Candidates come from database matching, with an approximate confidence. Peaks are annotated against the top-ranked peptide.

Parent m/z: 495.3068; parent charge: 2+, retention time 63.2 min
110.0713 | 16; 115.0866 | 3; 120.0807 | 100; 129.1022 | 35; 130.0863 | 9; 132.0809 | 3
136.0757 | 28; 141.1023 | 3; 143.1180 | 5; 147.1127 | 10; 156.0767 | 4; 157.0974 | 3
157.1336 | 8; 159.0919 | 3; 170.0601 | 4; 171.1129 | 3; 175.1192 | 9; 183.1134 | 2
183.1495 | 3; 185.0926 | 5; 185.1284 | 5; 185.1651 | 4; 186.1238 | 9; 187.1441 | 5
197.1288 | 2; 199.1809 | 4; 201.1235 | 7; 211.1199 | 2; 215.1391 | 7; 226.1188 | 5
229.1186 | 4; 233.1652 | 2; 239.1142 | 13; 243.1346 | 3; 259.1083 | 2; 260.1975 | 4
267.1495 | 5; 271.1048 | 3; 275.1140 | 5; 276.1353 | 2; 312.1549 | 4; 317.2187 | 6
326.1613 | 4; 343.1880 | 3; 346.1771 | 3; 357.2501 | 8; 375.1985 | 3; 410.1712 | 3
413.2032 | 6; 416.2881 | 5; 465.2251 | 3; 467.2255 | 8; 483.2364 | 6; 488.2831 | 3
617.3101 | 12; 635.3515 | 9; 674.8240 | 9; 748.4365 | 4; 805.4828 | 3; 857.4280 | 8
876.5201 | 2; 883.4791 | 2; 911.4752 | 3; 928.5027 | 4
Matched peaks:
120.0807 Imm-F
129.1022 y1-H2O
130.0863 y1-NH3
147.1127 y1
157.1336 a2
185.1284 b2
260.1975 y2
357.2501 y3
805.4828 y7
876.5201 y8
Peptide matches: {"LATSFLPIK": 0.98}
PTMs: none
Molecular formula: C48H80N10O12
Error: +3.4 ppm
Measured neutral mass: 988.599 Da
Order not fixed by the main ion series: T3-L6

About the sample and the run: Cleaved with trypsin. For these measurements the instrument was Orbitrap Exploris 480 and fragmentation was done by HCD.